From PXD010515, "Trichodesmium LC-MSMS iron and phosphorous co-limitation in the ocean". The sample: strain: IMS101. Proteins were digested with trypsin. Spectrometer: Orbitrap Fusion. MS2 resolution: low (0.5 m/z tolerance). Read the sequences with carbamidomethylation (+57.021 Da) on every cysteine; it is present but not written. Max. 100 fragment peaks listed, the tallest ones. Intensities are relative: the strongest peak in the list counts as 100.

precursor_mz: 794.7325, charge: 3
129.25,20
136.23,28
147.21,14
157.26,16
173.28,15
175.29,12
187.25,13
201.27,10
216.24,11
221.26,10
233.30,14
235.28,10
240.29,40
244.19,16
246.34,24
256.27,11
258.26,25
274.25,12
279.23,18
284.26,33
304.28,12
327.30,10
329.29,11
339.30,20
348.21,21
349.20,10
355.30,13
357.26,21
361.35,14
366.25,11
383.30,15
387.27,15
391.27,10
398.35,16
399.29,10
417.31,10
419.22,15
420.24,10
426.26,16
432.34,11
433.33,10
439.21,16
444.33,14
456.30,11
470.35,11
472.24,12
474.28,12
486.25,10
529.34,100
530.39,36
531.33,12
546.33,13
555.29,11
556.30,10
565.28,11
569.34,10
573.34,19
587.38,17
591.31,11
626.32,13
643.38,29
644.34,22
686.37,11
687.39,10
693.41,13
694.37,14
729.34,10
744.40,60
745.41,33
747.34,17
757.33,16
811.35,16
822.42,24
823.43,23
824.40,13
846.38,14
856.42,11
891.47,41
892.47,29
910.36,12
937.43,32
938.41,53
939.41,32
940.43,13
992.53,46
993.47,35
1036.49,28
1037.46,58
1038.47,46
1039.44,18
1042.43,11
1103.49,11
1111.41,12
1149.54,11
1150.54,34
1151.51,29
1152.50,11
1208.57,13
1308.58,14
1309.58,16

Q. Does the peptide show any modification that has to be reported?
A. No, none.

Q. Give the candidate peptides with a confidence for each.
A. GVTVSFLGGELDSQTFTNPADVK [very strong]

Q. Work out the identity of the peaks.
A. {"147.21": "y1", "246.34": "y2", "258.26": "b3", "329.29": "a4", "357.26": "b4", "361.35": "y3", "426.26": "b5-18", "432.34": "y4", "444.33": "b5", "529.34": "y5", "530.39": "y5 13C", "573.34": "b6-18", "591.31": "b6", "626.32": "y6-17", "643.38": "y6", "686.37": "b7-18", "744.40": "y7", "745.41": "y7 13C", "891.47": "y8", "892.47": "y8 13C", "992.53": "y9", "993.47": "y9 13C"}